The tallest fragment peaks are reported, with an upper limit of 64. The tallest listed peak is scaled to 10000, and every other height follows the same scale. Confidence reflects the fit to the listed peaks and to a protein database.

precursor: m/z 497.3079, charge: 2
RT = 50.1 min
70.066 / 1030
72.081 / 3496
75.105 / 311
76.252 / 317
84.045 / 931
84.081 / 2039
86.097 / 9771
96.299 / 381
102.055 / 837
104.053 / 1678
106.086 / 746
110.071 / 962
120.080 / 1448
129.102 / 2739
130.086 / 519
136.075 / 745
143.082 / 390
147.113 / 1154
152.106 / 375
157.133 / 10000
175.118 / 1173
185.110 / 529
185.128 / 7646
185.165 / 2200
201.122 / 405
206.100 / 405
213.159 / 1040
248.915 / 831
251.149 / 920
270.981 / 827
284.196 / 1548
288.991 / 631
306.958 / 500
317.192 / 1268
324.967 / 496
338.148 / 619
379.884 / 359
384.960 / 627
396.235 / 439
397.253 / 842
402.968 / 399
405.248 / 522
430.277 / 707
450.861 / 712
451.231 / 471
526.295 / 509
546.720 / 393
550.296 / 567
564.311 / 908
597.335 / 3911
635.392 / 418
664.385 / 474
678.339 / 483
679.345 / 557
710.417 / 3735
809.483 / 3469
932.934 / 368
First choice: AIVLAEHLK
P(correct): 99%
Molecular formula: C46H80N12O12
Monoisotopic mass: 992.6019 Da
Precursor mass error: -0.6 ppm
Matched intensity: 73%
Bonds covered: 6 of 8
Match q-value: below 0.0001
From protein: Guanylate kinase (gmk, A0ABN3Z819)
Neutral mass: 992.601 Da
Stretches of unproven order: A1-I2, H7-L8
Labelled peaks: y1 = 147.11, y3 = 397.25, y4 = 526.30, y5 = 597.34, y6 = 710.42, y7 = 809.48, y7^2 = 405.25, b2 = 185.13, b3 = 284.20, y1-H2O = 129.10, y1-NH3 = 130.09, y7-H2O^2 = 396.24, a2 = 157.13, internal IV-CO = 185.17, internal IV = 213.16, internal HL = 251.15, internal LAEH = 451.23, Imm-V = 72.08, Imm-E-H2O = 84.05, Imm-K-NH3 = 84.08, Imm-L/I = 86.10, Imm-E = 102.06, Imm-H = 110.07

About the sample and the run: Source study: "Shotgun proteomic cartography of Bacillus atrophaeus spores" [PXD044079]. The sample was sourced from Bacillus atrophaeus ATCC 9372. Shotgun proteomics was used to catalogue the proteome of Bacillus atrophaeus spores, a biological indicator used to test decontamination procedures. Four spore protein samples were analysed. The sample: strain: ATCC 9372; material: spores; extract: SDS-PAGE single band, trypsin digest. The proteins underwent trypsin digestion. Spectra from Q Exactive HF.